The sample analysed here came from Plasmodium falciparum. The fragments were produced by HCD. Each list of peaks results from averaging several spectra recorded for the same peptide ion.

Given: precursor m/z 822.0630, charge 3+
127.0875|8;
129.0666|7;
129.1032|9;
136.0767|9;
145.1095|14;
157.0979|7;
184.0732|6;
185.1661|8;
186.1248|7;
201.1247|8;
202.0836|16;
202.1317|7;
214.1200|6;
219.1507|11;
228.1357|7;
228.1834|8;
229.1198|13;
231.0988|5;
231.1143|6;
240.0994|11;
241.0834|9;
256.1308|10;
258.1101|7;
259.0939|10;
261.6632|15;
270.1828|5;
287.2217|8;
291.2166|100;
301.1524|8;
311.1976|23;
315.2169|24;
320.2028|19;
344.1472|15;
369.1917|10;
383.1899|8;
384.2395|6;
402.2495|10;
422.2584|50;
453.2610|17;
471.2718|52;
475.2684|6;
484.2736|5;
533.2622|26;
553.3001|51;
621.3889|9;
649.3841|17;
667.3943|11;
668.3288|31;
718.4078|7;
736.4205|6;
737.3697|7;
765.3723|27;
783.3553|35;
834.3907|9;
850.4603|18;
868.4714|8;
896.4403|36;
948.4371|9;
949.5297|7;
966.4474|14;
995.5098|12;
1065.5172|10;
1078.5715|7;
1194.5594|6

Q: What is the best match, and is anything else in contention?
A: (itraq4)-GLSS(ph)PVSNVEQFVIDDMMK(itraq4) (95%)

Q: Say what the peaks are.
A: 291.2166 = y1 +K(itraq4) | 422.2584 = y2 +M | 553.3001 = y3 +M | 668.3288 = y4 +D | 783.3553 = y5 +D | 896.4403 = y6 +I | 995.5098 = y7 +V | 202.1317 = b1 +(itraq4)-G | 315.2169 = b2 +L | 402.2495 = b3 +S | 765.3723 = b6 +S(ph)PV | 966.4474 = b8 +SN | 1065.5172 = b9 +V | 1194.5594 = b10 +E | 384.2395 = b3-H2O | 471.2718 = b4-H3PO4 | 667.3943 = b6-H3PO4 | 834.3907 = b7-H2O | 868.4714 = b8-H3PO4 | 948.4371 = b8-H2O | 287.2217 = a2 | 737.3697 = a6 | 184.0732 = int SN-H2O | 186.1248 = int NV-CO | 201.1247 = int LS | 202.0836 = int SN | 214.1200 = int NV | 229.1198 = int VE | 240.0994 = int EQ-H2O | 258.1101 = int EQ | 301.1524 = int VSN | 344.1472 = int IDD | 145.1095 = intact tag

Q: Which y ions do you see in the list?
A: y1, y2, y3, y4, y5, y6 and y7.